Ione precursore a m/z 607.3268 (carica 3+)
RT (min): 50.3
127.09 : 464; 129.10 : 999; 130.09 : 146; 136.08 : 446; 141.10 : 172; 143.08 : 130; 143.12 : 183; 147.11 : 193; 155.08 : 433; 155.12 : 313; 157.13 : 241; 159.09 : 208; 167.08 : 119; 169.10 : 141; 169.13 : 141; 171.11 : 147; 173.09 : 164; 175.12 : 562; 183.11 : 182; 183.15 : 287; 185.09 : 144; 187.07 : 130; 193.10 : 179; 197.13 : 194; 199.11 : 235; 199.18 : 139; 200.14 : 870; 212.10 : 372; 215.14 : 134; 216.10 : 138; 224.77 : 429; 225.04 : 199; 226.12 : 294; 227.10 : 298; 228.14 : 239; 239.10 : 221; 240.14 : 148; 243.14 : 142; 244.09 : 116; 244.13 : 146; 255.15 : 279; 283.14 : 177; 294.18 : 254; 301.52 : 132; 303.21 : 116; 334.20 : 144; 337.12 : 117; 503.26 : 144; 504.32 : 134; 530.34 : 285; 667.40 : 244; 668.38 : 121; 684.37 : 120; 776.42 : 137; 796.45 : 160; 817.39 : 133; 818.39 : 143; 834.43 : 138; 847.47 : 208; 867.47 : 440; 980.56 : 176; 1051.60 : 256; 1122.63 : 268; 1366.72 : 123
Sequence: NLPEYDKLATGNPIFK
Reliability: 90%
Modifications: none
Molecular formula: C84H130N20O25
Monoisotopic mass: 1818.9516 Da
Share of listed intensity explained: 25%
Backbone bonds with an ion: 7 of 15
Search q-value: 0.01
Species: Streptomyces peucetius
Residues whose order the peaks leave open: N1-L2, P3-E4, Y5-L8, T10-N12, P13-I14
Fragment matches: 129.10 [y1-H2O], 130.09 [y1-NH3], 136.08 [imm(Y)], 147.11 [y1], 200.14 [a2], 228.14 [b2], 294.18 [y2], 504.32 [y4], 776.42 [y7], 847.47 [y8], 1366.72 [y12]

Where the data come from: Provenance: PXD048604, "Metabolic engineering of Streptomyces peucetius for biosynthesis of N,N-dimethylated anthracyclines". Species sampled: Streptomyces peucetius subsp. caesius. Peptides were generated by digestion with trypsin. Spectra from Q Exactive HF, fragmentation method HCD.